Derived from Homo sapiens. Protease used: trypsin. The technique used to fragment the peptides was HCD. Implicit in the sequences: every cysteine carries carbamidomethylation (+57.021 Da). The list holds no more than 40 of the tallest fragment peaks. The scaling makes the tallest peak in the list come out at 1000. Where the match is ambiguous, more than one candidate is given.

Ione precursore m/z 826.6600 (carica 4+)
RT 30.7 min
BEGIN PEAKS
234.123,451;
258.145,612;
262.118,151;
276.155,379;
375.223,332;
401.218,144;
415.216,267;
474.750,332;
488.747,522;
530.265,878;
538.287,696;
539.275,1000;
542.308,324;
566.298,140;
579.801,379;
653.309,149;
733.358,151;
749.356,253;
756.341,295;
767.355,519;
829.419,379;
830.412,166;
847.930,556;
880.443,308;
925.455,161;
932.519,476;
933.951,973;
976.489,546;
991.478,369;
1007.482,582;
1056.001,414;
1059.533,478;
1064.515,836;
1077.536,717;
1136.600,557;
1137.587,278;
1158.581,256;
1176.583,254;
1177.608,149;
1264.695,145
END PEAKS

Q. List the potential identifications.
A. KLYHSEAFTVNFGDTEEAKKQINDYVEK, 0.99

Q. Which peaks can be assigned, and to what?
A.
  234.123 internal-NF-CO
  258.145 y2-H2O
  262.118 internal-NF
  276.155 y2
  375.223 y3
  415.216 b7²⁺
  488.747 b8²⁺
  530.265 b9-H2O²⁺
  538.287 y4
  539.275 b9²⁺
  542.308 b4
  579.801 b10-H2O²⁺
  653.309 y5
  749.356 y6-H2O
  767.355 y6
  829.419 b7
  847.930 y14²⁺
  880.443 y7
  925.455 y16-NH3²⁺
  933.951 y16²⁺
  976.489 b8
  991.478 y8-NH3
  1007.482 y17²⁺
  1056.001 y18-NH3²⁺
  1059.533 b9-H2O
  1064.515 y18²⁺
  1077.536 b9
  1136.600 y9
  1158.581 b10-H2O
  1264.695 y10